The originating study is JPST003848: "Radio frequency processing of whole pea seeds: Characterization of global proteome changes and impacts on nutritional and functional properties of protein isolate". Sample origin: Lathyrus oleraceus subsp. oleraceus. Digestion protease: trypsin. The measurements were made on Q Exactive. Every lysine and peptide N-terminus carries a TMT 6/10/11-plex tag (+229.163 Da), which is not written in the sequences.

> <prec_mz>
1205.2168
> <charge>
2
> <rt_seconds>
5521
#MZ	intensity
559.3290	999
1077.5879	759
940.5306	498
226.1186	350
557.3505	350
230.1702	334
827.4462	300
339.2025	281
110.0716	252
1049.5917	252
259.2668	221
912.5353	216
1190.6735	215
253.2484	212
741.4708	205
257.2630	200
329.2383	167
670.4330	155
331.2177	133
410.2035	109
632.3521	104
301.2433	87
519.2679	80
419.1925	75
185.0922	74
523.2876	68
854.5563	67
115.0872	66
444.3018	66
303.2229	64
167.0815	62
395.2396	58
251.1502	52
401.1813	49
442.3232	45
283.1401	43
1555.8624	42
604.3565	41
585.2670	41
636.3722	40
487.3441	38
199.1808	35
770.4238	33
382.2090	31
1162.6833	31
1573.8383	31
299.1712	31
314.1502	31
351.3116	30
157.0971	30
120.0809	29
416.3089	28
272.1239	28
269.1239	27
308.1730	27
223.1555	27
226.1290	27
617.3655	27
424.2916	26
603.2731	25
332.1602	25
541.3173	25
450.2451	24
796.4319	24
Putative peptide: VLDLAIPVNRPGQLQSFLLS (35%); or VLDLAIPVNRPGQIQSFLLS (35%); or none of these (30%)
The sequence fits with Ile and with Leu.
Measured neutral mass: 2408.419 Da
Ions assigned (first sequence): Imm-F (120.0809), cleaved tag (230.1702), a1 (301.2433), b1 (329.2383), b2 (442.3232), b3 (557.3505), b4 (670.4330), b5 (741.4708), b6 (854.5563), y14 (1555.8624)